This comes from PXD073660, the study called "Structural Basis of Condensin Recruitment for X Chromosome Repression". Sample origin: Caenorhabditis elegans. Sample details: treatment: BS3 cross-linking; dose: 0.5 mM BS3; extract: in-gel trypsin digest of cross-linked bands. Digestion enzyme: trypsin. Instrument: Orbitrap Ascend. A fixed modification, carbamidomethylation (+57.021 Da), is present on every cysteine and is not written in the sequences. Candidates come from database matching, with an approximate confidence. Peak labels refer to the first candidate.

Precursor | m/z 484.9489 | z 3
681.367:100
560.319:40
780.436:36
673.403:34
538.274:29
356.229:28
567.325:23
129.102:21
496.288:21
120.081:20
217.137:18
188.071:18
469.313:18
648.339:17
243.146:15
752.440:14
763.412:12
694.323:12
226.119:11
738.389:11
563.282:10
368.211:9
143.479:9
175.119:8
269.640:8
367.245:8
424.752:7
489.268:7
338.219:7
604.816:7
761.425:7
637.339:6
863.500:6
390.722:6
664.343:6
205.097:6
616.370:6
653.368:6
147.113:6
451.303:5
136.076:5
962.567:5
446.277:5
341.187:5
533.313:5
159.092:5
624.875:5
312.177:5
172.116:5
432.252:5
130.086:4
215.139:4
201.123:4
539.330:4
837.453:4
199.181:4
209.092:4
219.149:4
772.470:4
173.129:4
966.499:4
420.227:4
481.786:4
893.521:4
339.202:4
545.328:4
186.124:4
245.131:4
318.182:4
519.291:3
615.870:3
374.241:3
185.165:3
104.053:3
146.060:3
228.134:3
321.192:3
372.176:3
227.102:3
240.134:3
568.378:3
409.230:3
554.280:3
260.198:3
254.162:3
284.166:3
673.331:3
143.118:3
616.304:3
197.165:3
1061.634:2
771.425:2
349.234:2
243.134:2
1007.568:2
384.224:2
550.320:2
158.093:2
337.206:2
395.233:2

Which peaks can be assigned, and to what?
y1 +W 205.097; y2 +L 318.182; y3 +K 446.277; y4 +N 560.319; y5 +I 673.403; y5^2 337.206; y6 +V 772.470; b2 +RP 254.162; b3 +I 367.245; b4 +E 496.288; b5 +A 567.325; b5^2 284.166; b6 +N 681.367; b6^2 341.187; b7 +V 780.436; b7^2 390.722; b8 +I 893.521; b9 +N 1007.568; b11^2 +KL 624.875; b3-H2O 349.234; b3-H2O^2 175.119; b4-NH3^2 240.134; b6-NH3 664.343; b7-NH3 763.412; b11-H2O^2 615.870; a5 539.330; a6 653.368; a7 752.440; IE-CO internal 215.139; IN internal 228.134; IE internal 243.134; NK internal 243.146; INK internal 356.229; INKL internal 469.313; immonium W 159.092

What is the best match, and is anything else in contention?
#1 RPIEANVINKLW [0.99]